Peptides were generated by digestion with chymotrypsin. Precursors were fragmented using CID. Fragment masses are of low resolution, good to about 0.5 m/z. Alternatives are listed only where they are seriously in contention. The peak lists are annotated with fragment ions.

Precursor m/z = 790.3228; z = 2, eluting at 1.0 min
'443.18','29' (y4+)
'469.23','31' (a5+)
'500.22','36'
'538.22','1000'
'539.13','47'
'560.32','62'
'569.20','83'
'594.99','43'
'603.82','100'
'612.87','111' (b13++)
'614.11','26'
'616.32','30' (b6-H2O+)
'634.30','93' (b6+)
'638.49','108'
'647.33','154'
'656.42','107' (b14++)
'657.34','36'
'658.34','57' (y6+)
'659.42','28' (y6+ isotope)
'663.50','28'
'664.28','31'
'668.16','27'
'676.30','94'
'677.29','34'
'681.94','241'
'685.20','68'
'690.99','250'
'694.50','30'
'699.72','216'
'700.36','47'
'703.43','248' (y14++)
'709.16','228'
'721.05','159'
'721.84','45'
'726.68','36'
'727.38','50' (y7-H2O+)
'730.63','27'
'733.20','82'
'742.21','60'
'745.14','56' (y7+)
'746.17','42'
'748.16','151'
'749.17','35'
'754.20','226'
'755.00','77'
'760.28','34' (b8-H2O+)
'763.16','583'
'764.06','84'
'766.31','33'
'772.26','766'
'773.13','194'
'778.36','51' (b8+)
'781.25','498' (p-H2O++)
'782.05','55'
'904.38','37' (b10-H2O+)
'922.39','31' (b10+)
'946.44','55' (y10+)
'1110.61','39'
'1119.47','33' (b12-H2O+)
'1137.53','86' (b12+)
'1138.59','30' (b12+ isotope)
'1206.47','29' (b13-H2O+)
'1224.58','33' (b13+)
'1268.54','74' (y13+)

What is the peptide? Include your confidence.
1. SSHGQHGSGSSQSSSY, 0.99

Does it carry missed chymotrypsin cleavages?
There are none.

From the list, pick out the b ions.
b6, b8, b10, b12, b13 and b14.